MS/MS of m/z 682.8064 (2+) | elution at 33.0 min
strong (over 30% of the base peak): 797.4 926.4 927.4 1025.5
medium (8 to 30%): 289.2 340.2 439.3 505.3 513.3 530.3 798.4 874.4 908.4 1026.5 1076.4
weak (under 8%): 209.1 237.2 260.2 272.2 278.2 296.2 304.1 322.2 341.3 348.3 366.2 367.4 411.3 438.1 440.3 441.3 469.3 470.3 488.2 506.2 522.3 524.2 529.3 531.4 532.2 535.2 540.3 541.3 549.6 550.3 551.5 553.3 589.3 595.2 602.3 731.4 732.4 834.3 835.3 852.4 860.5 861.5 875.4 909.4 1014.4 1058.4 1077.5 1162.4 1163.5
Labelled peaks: 289.2 y2 +NR; 505.3 y4 +TD; 797.4 y6 +YE; 926.4 y7 +E; 1025.5 y8 +V; 513.3 y8(2+); 340.2 b3 +TTH; 439.3 b4 +V; 731.4 b6 +EY; 860.5 b7 +E; 1076.4 b9 +TD; 272.2 y2-17; 488.2 y4-17; 908.4 y7-18; 322.2 b3-18; 550.3 b5-18; 1058.4 b9-18; 411.3 a4; 440.3 b4 13C; 506.2 y4 13C; 732.4 b6 13C; 798.4 y6 13C; 861.5 b7 13C; 927.4 y7 13C; 1026.5 y8 13C; 1077.5 b9 13C
Interpretation: TTHVEYETDNR (very high)
Monoisotopic mass: 1363.6004 Da
Matched intensity: 71%
Bonds covered: 6 of 10
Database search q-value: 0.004
Source protein: Elongation factor Tu (tuf, Q6MJ00)
Organism: Bdellovibrio bacteriovorus
Order not fixed by the main ion series: T1-H3, T8-D9, N10-R11

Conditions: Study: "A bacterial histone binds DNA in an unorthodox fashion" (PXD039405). Conditions of this sample: organism: Bdellovibrio bacteriovorus; material: cells; extract: sucrose gradient top fraction (soluble cytosolic proteins); method: LTQ Orbitrap Velos, CID, 120 min stepped gradient. Proteins were digested with trypsin. Fragmented using CID. Expect fragment mass errors of up to 0.5 m/z.